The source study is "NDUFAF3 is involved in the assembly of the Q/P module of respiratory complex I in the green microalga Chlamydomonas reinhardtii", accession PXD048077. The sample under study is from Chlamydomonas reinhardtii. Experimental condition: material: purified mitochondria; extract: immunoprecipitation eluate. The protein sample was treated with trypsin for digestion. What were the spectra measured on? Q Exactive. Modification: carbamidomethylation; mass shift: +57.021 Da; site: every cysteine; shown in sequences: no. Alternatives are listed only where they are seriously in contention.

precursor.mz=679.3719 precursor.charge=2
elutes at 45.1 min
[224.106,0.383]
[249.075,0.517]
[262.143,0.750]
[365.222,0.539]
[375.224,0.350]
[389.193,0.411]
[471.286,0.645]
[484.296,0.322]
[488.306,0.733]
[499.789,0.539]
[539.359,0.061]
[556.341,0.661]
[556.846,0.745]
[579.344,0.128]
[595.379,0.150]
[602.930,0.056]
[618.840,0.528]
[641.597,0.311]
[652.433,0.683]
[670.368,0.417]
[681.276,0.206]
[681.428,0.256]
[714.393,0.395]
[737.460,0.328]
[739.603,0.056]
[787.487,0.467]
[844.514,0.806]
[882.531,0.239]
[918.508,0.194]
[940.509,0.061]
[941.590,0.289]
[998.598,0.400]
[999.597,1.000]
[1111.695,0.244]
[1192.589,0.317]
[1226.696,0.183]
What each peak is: {"y2": 262.14, "y3": 375.22, "y9^2": 471.29, "y4": 488.31, "y10^2": 499.79, "y11^2": 556.34, "y11^2+i": 556.85, "prec-H2O^2": 670.37, "y7": 787.49, "y8": 844.51, "y10": 998.60, "y12": 1226.70}
Peptide: MDLGPGSVILLDK (0.99)
Chemical formula: C60H104N14O19S | Monoisotopic mass: 1356.7323 Da | Precursor error: -2.2 ppm | Matched intensity: 47% | Cleavages seen: 9 of 12 | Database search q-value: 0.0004 | Protein match: Uncharacterized protein (CHLRE_02g147850v5, A0A2K3E3L7) | Residues: 400-412 | Precursor neutral mass: 1356.729 Da | Order not shown by the fragments: S7-I9, D12-K13